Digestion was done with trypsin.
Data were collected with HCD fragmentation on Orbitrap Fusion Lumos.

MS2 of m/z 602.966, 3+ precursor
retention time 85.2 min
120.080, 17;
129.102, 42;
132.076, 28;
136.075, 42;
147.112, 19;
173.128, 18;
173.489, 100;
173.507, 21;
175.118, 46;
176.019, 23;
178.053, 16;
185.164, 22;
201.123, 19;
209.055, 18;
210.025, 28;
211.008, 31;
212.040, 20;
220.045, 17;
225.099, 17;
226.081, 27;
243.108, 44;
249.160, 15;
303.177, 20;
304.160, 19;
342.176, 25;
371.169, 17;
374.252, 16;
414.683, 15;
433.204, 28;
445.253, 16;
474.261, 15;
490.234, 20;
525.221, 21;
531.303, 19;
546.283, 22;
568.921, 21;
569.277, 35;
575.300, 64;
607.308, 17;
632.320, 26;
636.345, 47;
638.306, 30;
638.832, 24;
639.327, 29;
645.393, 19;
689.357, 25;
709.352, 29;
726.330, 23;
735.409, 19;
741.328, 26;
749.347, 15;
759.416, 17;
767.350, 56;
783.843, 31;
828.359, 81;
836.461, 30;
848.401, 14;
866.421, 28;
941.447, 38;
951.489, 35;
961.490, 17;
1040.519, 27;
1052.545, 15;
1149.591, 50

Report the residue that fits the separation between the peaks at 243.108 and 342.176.
The gap amounts to 99.068; the matching residue is valine (V) at residue mass 99.068.

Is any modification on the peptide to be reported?
The answer is yes: deamidation on N9.

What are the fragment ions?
{"175.118": "y1 +R", "374.252": "y3 +AK", "636.345": "y5 +FD", "735.409": "y6 +V", "836.461": "y7 +T", "951.489": "y8 +N(deam)", "1052.545": "y9 +T", "1149.591": "y10 +P", "575.300": "y10(2+)", "632.320": "y11(2+) +N", "243.108": "b2 +NQ", "342.176": "b3 +V", "225.099": "b2-H2O", "226.081": "b2-NH3", "433.204": "internal VFDA", "120.080": "imm. F"}

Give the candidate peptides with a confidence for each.
* NQVAMNPTN(deam)TVFDAKR [0.99]

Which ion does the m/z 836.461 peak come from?
m/z 836.461 represents y7, namely the last 7 residues (TVFDAKR), charge 1+.